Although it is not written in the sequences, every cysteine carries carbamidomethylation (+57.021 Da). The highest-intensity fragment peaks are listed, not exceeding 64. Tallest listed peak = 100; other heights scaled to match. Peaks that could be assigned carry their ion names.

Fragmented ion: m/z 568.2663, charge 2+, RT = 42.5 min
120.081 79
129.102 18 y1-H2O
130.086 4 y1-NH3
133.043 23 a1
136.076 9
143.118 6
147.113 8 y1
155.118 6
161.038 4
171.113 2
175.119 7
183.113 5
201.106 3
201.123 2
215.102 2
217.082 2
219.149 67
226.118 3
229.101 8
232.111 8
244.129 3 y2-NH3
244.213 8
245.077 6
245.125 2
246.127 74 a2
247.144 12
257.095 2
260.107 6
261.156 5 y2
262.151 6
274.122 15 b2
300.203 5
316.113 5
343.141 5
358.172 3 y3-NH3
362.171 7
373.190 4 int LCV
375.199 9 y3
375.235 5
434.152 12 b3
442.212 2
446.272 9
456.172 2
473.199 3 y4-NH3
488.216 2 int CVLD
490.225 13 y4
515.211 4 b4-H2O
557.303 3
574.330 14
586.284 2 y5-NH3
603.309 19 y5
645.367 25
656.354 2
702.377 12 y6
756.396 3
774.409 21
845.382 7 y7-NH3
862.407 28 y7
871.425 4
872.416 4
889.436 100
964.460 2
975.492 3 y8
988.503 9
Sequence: CLCVLDNNK
P(correct): 0.99
Molecular formula: C45H78N14O16S2
Mass error: +1.7 ppm
Bond coverage: 8 of 8
Order taken from the database: none
Looks chimeric with: FVDEAQAISR, charge 2, m/z 568.29; its peaks: 175.12 (y1), 247.14 (b2), 262.15 (y2), 362.17 (b3), 375.24 (y3), 446.27 (y4), 574.33 (y5), 645.37 (y6), 774.41 (y7), 889.44 (y8), 988.50 (y9)

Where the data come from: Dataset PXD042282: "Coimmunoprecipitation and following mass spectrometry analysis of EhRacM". Organism of origin: Entamoeba histolytica HM-1:IMSS. Recorded for this sample: strain: HM-1:IMSS; material: trophozoites; genotype: HA-EhRacM overexpression; treatment: DSP crosslinking; medium: BIS medium; extract: anti-HA co-immunoprecipitation eluate. Protein cleavage by trypsin. Note that the instrument was Orbitrap Fusion Lumos.